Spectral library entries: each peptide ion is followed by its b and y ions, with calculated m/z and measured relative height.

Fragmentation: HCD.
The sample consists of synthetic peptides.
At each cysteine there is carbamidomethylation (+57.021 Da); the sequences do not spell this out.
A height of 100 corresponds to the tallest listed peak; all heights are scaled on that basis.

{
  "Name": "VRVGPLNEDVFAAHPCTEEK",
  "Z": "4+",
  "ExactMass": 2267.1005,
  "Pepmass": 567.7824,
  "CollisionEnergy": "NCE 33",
  "data": [[147.1128,18,"y(1)"],[206.6370,2,"b(4)^2"],[255.1634,32,"b(5)^2"],[256.1768,15,"b(2)"],[276.1554,11,"y(2)"],[311.7054,6,"b(6)^2"],[355.2452,2,"b(3)"],[368.7269,2,"b(7)^2"],[382.1682,4,"y(6)^2"],[412.2667,54,"b(4)"],[433.2481,8,"b(8)^2"],[450.6976,16,"y(7)^2"],[486.2162,8,"y(8)^2"],[490.7616,2,"b(9)^2"],[506.2457,7,"y(4)"],[509.3195,3,"b(5)"],[521.7347,32,"y(9)^2"],[595.2690,74,"y(10)^2"],[622.4035,54,"b(6)"],[644.8032,26,"y(11)^2"],[666.2763,9,"y(5)"],[702.3167,24,"y(12)^2"],[736.4464,32,"b(7)"],[763.3291,100,"y(6)"],[766.8380,9,"y(13)^2"],[823.8594,3,"y(14)^2"],[900.3880,21,"y(7)"],[971.4251,18,"y(8)"],[980.5160,18,"b(9)"],[1042.4623,14,"y(9)"],[1189.5306,8,"y(10)"]]
}

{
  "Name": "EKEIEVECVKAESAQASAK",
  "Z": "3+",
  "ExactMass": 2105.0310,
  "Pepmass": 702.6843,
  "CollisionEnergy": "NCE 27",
  "data": [[147.1128,7,"y(1)"],[218.1499,7,"y(2)"],[258.1448,10,"b(2)"],[305.1819,3,"y(3)"],[376.2191,3,"y(4)"],[387.1874,21,"b(3)"],[495.7644,10,"y(10)^2"],[545.2986,7,"y(11)^2"],[625.3139,10,"y(12)^2"],[658.3317,7,"b(11)^2"],[662.3468,14,"y(7)"],[689.8352,24,"y(13)^2"],[728.3825,3,"b(6)"],[739.3694,34,"y(14)^2"],[791.3893,10,"y(8)"],[803.8907,69,"y(15)^2"],[857.4251,7,"b(7)"],[860.4327,62,"y(16)^2"],[862.4265,24,"y(9)"],[924.9540,100,"y(17)^2"],[990.5214,10,"y(10)"]]
}

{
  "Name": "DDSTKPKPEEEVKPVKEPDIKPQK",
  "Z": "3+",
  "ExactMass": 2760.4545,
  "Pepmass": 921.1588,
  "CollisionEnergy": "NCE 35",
  "data": [[147.1128,3,"y(1)"],[231.0612,19,"b(2)"],[275.1714,8,"y(2)"],[318.0932,9,"b(3)"],[372.2242,100,"y(3)"],[419.1409,5,"b(4)"],[500.3191,14,"y(4)"],[541.8138,4,"y(9)^2"],[547.2358,2,"b(5)"],[613.4032,17,"y(5)"],[628.7857,4,"b(11)^2"],[639.8745,12,"y(11)^2"],[644.2886,3,"b(6)"],[678.3199,4,"b(12)^2"],[703.9219,4,"y(12)^2"],[742.3674,4,"b(13)^2"],[753.4561,1,"y(13)^2"],[772.3835,5,"b(7)"],[790.8937,3,"b(14)^2"],[825.4828,28,"y(7)"],[840.4280,3,"b(15)^2"],[904.4755,1,"b(16)^2"],[954.5255,8,"y(8)"],[968.9968,4,"b(17)^2"],[995.5464,10,"y(17)^2"],[998.4789,3,"b(9)"],[1017.5231,1,"b(18)^2"],[1075.0366,4,"b(19)^2"],[1082.6205,10,"y(9)"],[1108.1202,10,"y(19)^2"],[1127.5215,1,"b(10)"],[1131.5786,2,"b(20)^2"],[1181.6888,3,"y(10)"],[1195.6261,4,"b(21)^2"],[1256.5641,5,"b(11)"],[1278.7416,20,"y(11)"],[1355.6326,5,"b(12)"],[1483.7275,3,"b(13)"]]
}

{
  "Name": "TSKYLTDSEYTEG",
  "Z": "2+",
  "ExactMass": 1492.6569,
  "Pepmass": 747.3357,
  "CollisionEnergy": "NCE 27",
  "data": [[189.0870,17,"b(2)"],[205.0819,51,"y(2)"],[306.1296,100,"y(3)"],[317.1819,23,"b(3)"],[448.7216,5,"b(8)^2"],[469.1929,28,"y(4)"],[480.2453,35,"b(4)"],[513.2429,25,"b(9)^2"],[593.3293,74,"b(5)"],[594.7746,18,"b(10)^2"],[598.2355,3,"y(5)"],[645.2985,43,"b(11)^2"],[685.2675,3,"y(6)"],[694.3770,34,"b(6)"],[709.8197,17,"b(12)^2"],[800.2945,2,"y(7)"],[809.4039,37,"b(7)"],[896.4360,18,"b(8)"],[901.3422,9,"y(8)"],[1014.4262,3,"y(9)"],[1025.4786,100,"b(9)"],[1177.4895,3,"y(10)"],[1188.5419,71,"b(10)"],[1289.5896,38,"b(11)"],[1305.5845,6,"y(11)"]]
}

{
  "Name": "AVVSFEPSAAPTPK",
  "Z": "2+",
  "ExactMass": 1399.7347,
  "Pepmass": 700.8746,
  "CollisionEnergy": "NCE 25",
  "data": [[171.1128,31,"b(2)"],[244.1656,6,"y(2)"],[270.1812,17,"b(3)"],[357.2133,10,"b(4)"],[384.7162,6,"y(8)^2"],[442.2660,10,"y(4)"],[504.2816,3,"b(5)"],[513.3031,5,"y(5)"],[522.7717,2,"y(10)^2"],[566.2877,2,"y(11)^2"],[584.3402,2,"y(6)"],[615.8219,10,"y(12)^2"],[633.3243,10,"b(6)"],[671.3723,3,"y(7)"],[768.4250,100,"y(8)"],[897.4677,33,"y(9)"],[959.4833,2,"b(10)"],[1044.5360,23,"y(10)"],[1131.5681,43,"y(11)"],[1230.6365,13,"y(12)"]]
}

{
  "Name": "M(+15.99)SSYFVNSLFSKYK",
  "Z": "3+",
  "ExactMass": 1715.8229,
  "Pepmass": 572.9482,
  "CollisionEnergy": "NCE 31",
  "data": [[147.1128,16,"y(1)"],[235.0747,26,"b(2)"],[310.1761,16,"y(2)"],[322.1067,4,"b(3)"],[336.6894,10,"y(5)^2"],[393.2314,5,"y(6)^2"],[436.7475,8,"y(7)^2"],[438.2711,9,"y(3)"],[485.1701,7,"b(4)"],[493.7689,20,"y(8)^2"],[525.3031,36,"y(4)"],[543.3031,22,"y(9)^2"],[616.8373,43,"y(10)^2"],[632.2385,20,"b(5)"],[672.3715,100,"y(5)"],[698.3690,17,"y(11)^2"],[731.3069,9,"b(6)"],[741.8850,16,"y(12)^2"],[785.4556,29,"y(6)"],[845.3498,4,"b(7)"],[872.4876,31,"y(7)"],[932.3818,3,"b(8)"],[986.5306,41,"y(8)"],[1085.5990,16,"y(9)"],[1232.6674,6,"y(10)"]]
}

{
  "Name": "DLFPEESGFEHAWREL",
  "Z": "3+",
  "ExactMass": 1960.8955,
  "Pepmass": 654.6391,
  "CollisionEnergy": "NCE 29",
  "data": [[132.1019,5,"y(1)"],[229.1183,30,"b(2)"],[376.1867,5,"b(3)"],[406.2141,2,"y(6)^2"],[417.2456,3,"y(3)"],[572.7803,1,"y(9)^2"],[603.3250,7,"y(4)"],[616.2964,6,"y(10)^2"],[674.3621,7,"y(5)"],[680.8177,11,"y(11)^2"],[745.3389,13,"y(12)^2"],[793.8654,100,"y(13)^2"],[811.4210,7,"y(6)"],[867.3995,15,"y(14)^2"],[940.4636,3,"y(7)"],[1144.5535,2,"y(9)"],[1231.5854,2,"y(10)"],[1360.6281,1,"y(11)"]]
}

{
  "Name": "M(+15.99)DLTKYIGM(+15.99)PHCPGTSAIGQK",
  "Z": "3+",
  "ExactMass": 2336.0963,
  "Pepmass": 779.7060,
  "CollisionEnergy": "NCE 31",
  "data": [[147.1128,28,"y(1)"],[263.0696,35,"b(2)"],[275.1714,4,"y(2)"],[332.1928,32,"y(3)"],[376.1537,33,"b(3)"],[445.2769,9,"y(4)"],[477.2014,13,"b(4)"],[578.2824,5,"y(11)^2"],[626.8088,31,"y(12)^2"],[660.3098,14,"b(11)^2"],[700.3265,4,"y(13)^2"],[728.8372,15,"y(14)^2"],[740.3251,16,"b(12)^2"],[761.4152,6,"y(8)"],[768.3597,5,"b(6)"],[785.3793,10,"y(15)^2"],[858.4680,100,"y(9)"],[866.9109,31,"y(16)^2"],[881.4437,10,"b(7)"],[911.4020,4,"b(16)^2"],[930.9584,15,"y(17)^2"],[981.4822,18,"y(18)^2"],[1018.4986,28,"y(10)"],[1085.5006,12,"b(9)"],[1252.6102,6,"y(12)"]]
}

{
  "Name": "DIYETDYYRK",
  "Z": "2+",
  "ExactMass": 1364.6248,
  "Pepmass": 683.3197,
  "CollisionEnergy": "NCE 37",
  "data": [[147.1128,12,"y(1)"],[229.1183,68,"b(2)"],[303.2139,7,"y(2)"],[392.1816,9,"b(3)"],[423.2112,5,"y(6)^2"],[466.2773,11,"y(3)"],[487.7325,3,"y(7)^2"],[569.2642,16,"y(8)^2"],[625.8062,2,"y(9)^2"],[629.3406,77,"y(4)"],[744.3675,32,"y(5)"],[845.4152,100,"y(6)"],[974.4578,75,"y(7)"],[1137.5211,88,"y(8)"]]
}

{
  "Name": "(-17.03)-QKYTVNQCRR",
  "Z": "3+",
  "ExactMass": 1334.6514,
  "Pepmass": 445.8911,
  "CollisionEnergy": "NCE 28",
  "data": [[175.1190,2,"y(1)"],[240.1343,19,"b(2)"],[367.1797,9,"y(5)^2"],[403.1976,8,"b(3)"],[416.7140,17,"y(6)^2"],[467.2378,55,"y(7)^2"],[504.2453,2,"b(4)"],[548.7695,100,"y(8)^2"]]
}